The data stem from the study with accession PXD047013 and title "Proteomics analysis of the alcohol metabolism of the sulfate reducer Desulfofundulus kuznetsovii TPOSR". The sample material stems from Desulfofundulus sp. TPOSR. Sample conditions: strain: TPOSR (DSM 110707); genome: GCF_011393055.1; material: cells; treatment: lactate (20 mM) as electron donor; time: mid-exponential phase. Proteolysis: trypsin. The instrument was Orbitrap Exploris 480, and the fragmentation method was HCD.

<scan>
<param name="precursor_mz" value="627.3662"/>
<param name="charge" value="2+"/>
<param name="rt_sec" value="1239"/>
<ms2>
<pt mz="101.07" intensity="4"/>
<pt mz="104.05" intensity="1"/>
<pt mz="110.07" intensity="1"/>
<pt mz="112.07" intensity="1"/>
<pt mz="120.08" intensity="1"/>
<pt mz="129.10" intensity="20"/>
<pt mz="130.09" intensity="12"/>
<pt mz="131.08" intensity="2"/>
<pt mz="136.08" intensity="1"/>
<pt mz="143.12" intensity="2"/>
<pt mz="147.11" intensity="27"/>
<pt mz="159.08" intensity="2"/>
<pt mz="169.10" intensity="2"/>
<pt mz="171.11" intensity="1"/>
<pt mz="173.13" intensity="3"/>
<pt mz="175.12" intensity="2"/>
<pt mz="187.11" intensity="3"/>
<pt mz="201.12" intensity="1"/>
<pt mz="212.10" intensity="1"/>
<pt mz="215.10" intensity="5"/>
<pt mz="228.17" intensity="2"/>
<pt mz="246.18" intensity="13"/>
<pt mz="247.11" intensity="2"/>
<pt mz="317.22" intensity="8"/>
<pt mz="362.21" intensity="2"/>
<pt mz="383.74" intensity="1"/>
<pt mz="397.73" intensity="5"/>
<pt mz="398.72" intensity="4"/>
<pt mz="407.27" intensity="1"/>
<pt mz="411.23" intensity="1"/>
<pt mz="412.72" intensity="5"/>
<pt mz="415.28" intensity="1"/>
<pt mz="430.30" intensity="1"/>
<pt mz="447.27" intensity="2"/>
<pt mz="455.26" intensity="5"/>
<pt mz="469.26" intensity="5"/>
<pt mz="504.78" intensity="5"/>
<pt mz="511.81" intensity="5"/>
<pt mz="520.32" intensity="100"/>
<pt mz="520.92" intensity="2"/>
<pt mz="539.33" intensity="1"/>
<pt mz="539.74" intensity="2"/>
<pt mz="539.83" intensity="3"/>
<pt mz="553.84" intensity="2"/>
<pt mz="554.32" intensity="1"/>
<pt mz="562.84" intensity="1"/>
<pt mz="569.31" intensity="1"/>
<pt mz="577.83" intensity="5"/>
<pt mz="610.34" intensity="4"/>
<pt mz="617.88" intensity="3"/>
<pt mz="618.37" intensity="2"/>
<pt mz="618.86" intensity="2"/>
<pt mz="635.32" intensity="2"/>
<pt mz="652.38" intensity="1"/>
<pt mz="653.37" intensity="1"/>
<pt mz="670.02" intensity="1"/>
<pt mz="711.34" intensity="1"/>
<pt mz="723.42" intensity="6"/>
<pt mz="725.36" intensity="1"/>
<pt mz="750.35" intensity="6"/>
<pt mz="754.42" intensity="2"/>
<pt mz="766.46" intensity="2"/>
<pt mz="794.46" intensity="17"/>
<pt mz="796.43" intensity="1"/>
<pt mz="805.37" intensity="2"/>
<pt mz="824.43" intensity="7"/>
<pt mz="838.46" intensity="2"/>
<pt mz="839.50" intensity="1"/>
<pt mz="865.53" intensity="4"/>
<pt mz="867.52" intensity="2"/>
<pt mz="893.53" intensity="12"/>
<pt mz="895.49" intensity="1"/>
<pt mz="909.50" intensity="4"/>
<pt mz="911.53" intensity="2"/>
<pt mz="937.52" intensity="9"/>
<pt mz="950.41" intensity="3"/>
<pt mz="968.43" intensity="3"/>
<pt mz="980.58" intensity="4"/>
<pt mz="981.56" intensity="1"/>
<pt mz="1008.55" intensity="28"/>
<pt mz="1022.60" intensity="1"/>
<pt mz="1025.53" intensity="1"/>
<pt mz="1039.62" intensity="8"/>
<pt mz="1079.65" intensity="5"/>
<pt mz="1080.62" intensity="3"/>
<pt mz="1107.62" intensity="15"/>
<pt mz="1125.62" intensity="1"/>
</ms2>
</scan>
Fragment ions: y1 +K (147.11), y2 +V (246.18), y3 +A (317.22), y4 +L (430.30), y7 2+ +RNL (407.27), y9 +PE (1039.62), y9 2+ (520.32), y10 2+ +D (577.83), b2 +VD (215.10), b6 (711.34), b7 +L (824.43), b7 2+ (412.72), b8 +L (937.52), b8 2+ (469.26), b9 +A (1008.55), b9 2+ (504.78), b10 +V (1107.62), y1-H2O (129.10), y1-NH3 (130.09), y2-H2O (228.17), y9-NH3 (1022.60), y9-NH3 2+ (511.81), a2 (187.11), prec-NH3 2+ (618.86), internal AV-CO (143.12), internal AV (171.11)
Call: VDPERNLLAVK [0.99]
Mods: none
Precursor mass error: +3.1 ppm
Explained intensity: 64%
Bond coverage: 8 of 10
Measured neutral mass: 1252.718 Da
Order not shown by the fragments: P3-E4, R5-N6